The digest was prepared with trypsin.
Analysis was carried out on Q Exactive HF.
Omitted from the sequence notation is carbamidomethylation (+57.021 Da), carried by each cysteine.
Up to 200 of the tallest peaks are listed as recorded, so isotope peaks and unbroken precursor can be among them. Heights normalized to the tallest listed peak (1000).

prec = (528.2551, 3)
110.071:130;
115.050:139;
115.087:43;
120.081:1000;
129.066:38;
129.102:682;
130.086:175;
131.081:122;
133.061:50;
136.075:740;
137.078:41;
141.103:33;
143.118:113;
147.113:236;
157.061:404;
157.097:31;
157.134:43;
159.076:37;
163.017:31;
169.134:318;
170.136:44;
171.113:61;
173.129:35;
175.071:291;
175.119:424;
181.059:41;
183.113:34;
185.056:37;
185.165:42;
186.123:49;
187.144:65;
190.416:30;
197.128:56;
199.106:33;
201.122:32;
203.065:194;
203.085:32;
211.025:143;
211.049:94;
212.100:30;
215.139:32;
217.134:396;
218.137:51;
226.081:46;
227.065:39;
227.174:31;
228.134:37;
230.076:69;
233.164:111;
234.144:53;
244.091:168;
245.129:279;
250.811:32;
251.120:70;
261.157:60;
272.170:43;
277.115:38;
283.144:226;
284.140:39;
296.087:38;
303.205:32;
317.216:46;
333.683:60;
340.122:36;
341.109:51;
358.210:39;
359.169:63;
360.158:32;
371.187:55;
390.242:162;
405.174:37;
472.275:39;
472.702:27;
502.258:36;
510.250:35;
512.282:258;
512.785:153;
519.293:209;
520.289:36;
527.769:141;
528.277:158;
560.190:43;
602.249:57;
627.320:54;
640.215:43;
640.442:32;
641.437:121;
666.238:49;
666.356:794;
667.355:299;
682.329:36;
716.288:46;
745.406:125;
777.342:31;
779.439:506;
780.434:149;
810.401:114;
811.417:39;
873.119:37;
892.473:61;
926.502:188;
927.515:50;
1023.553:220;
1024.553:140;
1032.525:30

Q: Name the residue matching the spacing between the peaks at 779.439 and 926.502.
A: The peaks are 147.063 apart, matching phenylalanine (F) with residue mass 147.068.

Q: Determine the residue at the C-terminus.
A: The residue is arginine (R).

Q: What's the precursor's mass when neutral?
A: It comes to 1581.743 Da, via (m/z − 1.00728) × 3.

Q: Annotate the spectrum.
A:
y1	175.119
y3	390.242
y4	519.293
y5	666.356
y5++	333.683
y6	779.439
y7	926.502
y8	1023.553
y8++	512.282
b2	203.065
b5	560.190
y4-NH3	502.258
y11-NH3++	682.329
b2-H2O	185.056
b6-NH3	640.215
a2	175.071
internal PFI	358.210
internal NPF	359.169
imm. F	120.081
y8++ iso1	512.785
y5 iso1	667.355
y8 iso1	1024.553

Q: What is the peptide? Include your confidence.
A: SDQDNPFIFESKR, probability 99%

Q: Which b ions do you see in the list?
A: b2 and b5.

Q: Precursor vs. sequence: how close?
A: The calculated m/z comes out at 528.2547, for an error of +0.7 ppm.

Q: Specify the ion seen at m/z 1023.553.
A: Ion: y8. m/z: 1023.553. Corresponds to the last 8 residues (PFIFESKR), charge 1+.

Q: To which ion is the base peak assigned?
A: That peak, m/z 120.081, is imm. F: the immonium ion of phenylalanine.